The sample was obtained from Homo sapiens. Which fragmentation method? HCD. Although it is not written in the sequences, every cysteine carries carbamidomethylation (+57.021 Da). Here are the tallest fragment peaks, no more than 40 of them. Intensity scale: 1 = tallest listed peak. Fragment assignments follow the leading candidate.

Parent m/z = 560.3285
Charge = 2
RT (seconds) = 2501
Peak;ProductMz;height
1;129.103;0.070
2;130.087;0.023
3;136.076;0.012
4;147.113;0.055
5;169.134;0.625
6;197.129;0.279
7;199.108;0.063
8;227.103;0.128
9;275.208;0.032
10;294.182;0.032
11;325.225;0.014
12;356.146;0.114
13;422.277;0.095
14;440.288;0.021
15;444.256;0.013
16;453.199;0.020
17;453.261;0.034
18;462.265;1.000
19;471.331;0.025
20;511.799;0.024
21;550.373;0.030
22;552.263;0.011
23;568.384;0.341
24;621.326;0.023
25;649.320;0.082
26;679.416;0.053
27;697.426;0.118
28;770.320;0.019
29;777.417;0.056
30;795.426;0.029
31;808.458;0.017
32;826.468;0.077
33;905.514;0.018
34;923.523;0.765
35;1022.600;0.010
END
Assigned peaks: 147.113 is y1, 275.208 is y2, 471.331 is y4, 568.384 is y5, 697.426 is y6, 826.468 is y7, 923.523 is y8, 462.265 is y8++, 1022.600 is y9, 511.799 is y9++, 197.129 is b2, 294.182 is b3, 552.263 is b5, 649.320 is b6, 129.103 is y1-H2O, 130.087 is y1-NH3, 679.416 is y6-H2O, 808.458 is y7-H2O, 905.514 is y8-H2O, 453.261 is y8-H2O++, 169.134 is a2, 621.326 is a6, 199.108 is internal-PE-CO, 227.103 is internal-PE, 325.225 is internal-PVK, 356.146 is internal-PEE, 422.277 is internal-PPVK, 453.199 is internal-PEEP
Sequence: PVPEEPPVKK (99%)
Formula: C52H86N12O15
Theoretical neutral mass: 1118.6336 Da
Share of listed intensity explained: 96%
Precursor neutral mass: 1118.642 Da